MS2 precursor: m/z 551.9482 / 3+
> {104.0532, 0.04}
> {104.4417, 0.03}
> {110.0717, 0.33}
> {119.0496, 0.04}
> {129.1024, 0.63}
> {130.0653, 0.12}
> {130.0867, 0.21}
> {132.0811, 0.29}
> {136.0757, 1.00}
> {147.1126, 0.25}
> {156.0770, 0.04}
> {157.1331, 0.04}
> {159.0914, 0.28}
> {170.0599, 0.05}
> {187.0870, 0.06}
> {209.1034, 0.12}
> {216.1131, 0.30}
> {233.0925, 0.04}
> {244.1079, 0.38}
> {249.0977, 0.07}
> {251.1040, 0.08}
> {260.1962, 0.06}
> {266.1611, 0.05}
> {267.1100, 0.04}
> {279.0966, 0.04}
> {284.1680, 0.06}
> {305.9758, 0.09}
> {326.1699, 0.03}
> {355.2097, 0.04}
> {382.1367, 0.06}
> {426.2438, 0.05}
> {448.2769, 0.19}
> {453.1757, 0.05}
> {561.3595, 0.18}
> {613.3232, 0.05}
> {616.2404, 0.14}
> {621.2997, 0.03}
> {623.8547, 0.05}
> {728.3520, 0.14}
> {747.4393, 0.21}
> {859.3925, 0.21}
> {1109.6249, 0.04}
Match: YDEHAYKWLSTLK
Assignment confidence: 99%
Molecular formula: C78H112N18O22
Monoisotopic mass: 1652.8199 Da
Precursor mass error: +1.8 ppm
Matched intensity: 65%
Bond coverage: 9 of 12
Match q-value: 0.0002
From protein: Gamma-butyrobetaine dioxygenase (BBOX1, O75936)
Measured neutral mass: 1652.823 Da
Order not shown by the fragments: Y1-D2, Y6-K7, S10-T11
Peaks accounted for: [(147.1126, "y1"), (260.1962, "y2"), (448.2769, "y4"), (561.3595, "y5"), (747.4393, "y6"), (1109.6249, "y9"), (623.8547, "y10(2+)"), (279.0966, "b2"), (616.2404, "b5"), (129.1024, "y1-H2O"), (130.0867, "y1-NH3"), (251.1040, "a2"), (209.1034, "int(HA)"), (249.0977, "int(EH-H2O)"), (267.1100, "int(EH)"), (382.1367, "int(DEH)"), (453.1757, "int(DEHA)"), (110.0717, "Imm-H"), (136.0757, "Imm-Y"), (159.0914, "Imm-W")]

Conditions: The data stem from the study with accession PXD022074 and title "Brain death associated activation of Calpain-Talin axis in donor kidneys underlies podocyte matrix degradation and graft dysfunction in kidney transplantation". Sample origin: Homo sapiens. The sample: run type: fraction series; material: kidney cortex biopsy, pooled; fraction: gel slice 15. Protease: trypsin. Mass spectrometer: Q Exactive HF.